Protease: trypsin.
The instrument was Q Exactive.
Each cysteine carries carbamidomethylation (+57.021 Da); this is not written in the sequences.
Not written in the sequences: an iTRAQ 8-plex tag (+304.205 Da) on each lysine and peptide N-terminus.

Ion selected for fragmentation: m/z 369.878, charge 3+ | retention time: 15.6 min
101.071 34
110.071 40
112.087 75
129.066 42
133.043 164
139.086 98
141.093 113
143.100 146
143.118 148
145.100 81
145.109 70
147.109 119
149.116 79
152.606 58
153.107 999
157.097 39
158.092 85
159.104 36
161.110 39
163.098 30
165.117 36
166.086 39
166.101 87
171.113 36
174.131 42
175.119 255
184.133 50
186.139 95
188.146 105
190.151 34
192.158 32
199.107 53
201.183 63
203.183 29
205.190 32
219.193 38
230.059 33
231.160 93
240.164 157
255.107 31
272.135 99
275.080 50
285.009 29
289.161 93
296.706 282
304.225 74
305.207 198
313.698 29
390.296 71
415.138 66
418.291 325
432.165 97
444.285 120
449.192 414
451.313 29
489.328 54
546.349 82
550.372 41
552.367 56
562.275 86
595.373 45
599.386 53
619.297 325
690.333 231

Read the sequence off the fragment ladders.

Precursor neutral mass is 1106.612 Da (m/z 369.878, charge state 3+).

y ladder, read from the C-terminal end, beginning with water plus a proton (19.018):
y1 175.119: +156.101 = R
y2 289.161: +114.042 = N
y3 449.192: +160.031 = C(+57.02)
y4 562.275: +113.083 = L/I
y5 619.297: +57.022 = G
y6 690.333: +71.036 = A
Remainder from the last y ion to MH+: 417.29 = L/I with the terminal +304.21

The b series is read from the N-terminus and starts from a proton (1.007):
b1 418.291: +417.284 = L/I with the terminal +304.21
b2 489.328: +71.037 = A
b3 546.349: +57.021 = G

For the matched peptide, IAGLCNR, the calculated mass is 1106.617 Da. The ladders do not distinguish L from I.

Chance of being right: 99%
Labelled peaks:
* 175.119 = y1
* 289.161 = y2
* 449.192 = y3
* 562.275 = y4
* 619.297 = y5
* 690.333 = y6
* 418.291 = b1
* 489.328 = b2
* 546.349 = b3
* 158.092 = y1-NH3
* 272.135 = y2-NH3
* 432.165 = y3-NH3
* 390.296 = a1
* 112.087 = immonium R-NH3
* 133.043 = immonium C(cam)